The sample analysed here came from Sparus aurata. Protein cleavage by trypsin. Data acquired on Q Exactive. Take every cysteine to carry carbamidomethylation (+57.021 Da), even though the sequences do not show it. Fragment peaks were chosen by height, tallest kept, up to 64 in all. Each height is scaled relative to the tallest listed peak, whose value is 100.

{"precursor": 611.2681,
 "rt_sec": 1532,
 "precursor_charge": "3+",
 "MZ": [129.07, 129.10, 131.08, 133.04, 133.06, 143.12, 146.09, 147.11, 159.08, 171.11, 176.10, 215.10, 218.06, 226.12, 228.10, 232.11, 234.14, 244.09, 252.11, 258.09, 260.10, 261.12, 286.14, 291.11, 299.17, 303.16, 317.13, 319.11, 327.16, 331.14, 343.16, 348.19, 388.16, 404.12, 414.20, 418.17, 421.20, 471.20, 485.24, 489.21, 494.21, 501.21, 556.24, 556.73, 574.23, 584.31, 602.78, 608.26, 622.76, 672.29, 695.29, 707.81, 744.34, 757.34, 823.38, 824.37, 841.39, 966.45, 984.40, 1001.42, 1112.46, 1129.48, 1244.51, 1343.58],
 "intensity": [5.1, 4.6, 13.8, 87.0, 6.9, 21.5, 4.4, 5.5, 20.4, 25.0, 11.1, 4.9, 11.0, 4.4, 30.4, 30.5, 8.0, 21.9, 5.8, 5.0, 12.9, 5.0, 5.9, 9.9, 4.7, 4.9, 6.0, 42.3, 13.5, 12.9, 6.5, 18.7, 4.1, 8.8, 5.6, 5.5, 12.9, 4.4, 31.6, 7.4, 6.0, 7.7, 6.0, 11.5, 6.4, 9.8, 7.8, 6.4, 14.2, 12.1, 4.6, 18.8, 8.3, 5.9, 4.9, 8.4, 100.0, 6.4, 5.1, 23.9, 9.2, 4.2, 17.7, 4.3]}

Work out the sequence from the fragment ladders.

Precursor record: m/z 611.2681 | charge 3+ | neutral mass 1830.782 Da.

y series from the C-terminal end, starting value H2O + H+ (19.018):
y1 147.11: +128.09 = K
y2 234.14: +87.03 = S
y3 348.19: +114.05 = N
y4 485.24: +137.05 = H
y5 584.31: +99.07 = V
y6 744.34: +160.03 = C(+57.02)
y7 841.39: +97.05 = P
y8 1001.42: +160.03 = C(+57.02)
y9 1129.48: +128.06 = Q
y10 1244.51: +115.03 = D
y11 1343.58: +99.07 = V
MH+ exceeds the last y ion by 488.21, corresponding to residues left unassigned

The b-ion series, read from the N-terminus, with a start of 1.007 (one proton):
b2 159.08: +158.07 = possibly A + S, or G + T (order not shown)
b3 319.11: +160.03 = C(+57.02)
b4 418.17: +99.06 = V
b5 489.21: +71.04 = A

From these steps alone: {158.07}CVAVDQCPCVHNSK.

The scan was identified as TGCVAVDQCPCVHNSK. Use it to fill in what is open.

TG weighs 158.069, for the gap of 158.07.
Peptide mass: 1830.781 Da (calculated).

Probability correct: 0.99
Assignments:
y1-H2O 129.10
a2 131.08
Imm-C(cam) 133.04
VA-CO internal 143.12
y1 147.11
b2 159.08
VA internal 171.11
VD internal 215.10
GC internal 218.06
CV-CO internal 232.11
y2 234.14
DQ internal 244.09
HN internal 252.11
CP internal 258.09
CV internal 260.10
AVD internal 286.14
a3 291.11
GCV internal 317.13
b3 319.11
CVA internal 331.14
VDQ internal 343.16
y3 348.19
GCVA internal 388.16
DQC internal 404.12
AVDQ internal 414.20
b4 418.17
y7²⁺ 421.20
b5-H2O 471.20
y4 485.24
b5 489.21
PCVH internal 494.21
y8²⁺ 501.21
y9-H2O²⁺ 556.24
y9-NH3²⁺ 556.73
y5 584.31
PCVHN internal 608.26
y10²⁺ 622.76
y11²⁺ 672.29
PCVHNS internal 695.29
y12²⁺ 707.81
y6 744.34
y13²⁺ 757.34
y7-H2O 823.38
y7-NH3 824.37
y7 841.39
y8-NH3 984.40
y8 1001.42
y9-NH3 1112.46
y9 1129.48
y10 1244.51
y11 1343.58